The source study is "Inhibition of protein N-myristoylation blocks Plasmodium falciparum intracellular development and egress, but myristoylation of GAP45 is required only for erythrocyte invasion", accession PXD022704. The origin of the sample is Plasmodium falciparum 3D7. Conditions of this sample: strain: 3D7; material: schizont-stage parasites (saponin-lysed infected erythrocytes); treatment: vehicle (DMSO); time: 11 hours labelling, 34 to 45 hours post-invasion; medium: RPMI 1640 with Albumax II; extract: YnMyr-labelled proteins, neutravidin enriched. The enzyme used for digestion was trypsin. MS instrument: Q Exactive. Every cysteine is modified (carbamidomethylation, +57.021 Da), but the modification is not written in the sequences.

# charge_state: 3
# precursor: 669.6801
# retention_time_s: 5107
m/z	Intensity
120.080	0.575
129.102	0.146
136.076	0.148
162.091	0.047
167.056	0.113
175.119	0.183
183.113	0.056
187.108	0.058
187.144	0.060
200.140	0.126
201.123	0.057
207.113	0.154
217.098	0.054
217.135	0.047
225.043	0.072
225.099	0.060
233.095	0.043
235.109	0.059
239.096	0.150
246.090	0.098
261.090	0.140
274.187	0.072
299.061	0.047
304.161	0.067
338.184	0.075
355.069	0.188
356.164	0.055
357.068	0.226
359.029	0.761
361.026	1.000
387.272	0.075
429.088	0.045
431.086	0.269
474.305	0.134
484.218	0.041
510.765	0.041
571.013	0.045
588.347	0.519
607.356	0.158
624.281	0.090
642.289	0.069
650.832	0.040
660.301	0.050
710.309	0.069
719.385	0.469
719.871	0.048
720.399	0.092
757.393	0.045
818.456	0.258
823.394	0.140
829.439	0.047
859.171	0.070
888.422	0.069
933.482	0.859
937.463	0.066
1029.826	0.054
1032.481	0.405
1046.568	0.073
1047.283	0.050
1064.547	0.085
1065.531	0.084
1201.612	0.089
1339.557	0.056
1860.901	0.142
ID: EMIQTGISTIDVMNSIVR, probability 99%
Theoretical neutral mass: 2006.0176 Da
Protein: V-type proton ATPase subunit B (VAPB, Q25691)
Measured neutral mass: 2006.018 Da
Residues whose order the peaks leave open: E1-M2, I3-G6, I7-T9
Assigned peaks: 175.12 -> y1+, 233.10 -> a2+, 261.09 -> b2+, 274.19 -> y2+, 356.16 -> b3-H2O+, 387.27 -> y3+, 474.31 -> y4+, 484.22 -> b4-H2O+, 588.35 -> y5+, 642.29 -> b6-H2O+, 660.30 -> b6+, 719.39 -> y6+, 818.46 -> y7+, 933.48 -> y8+, 1046.57 -> y9+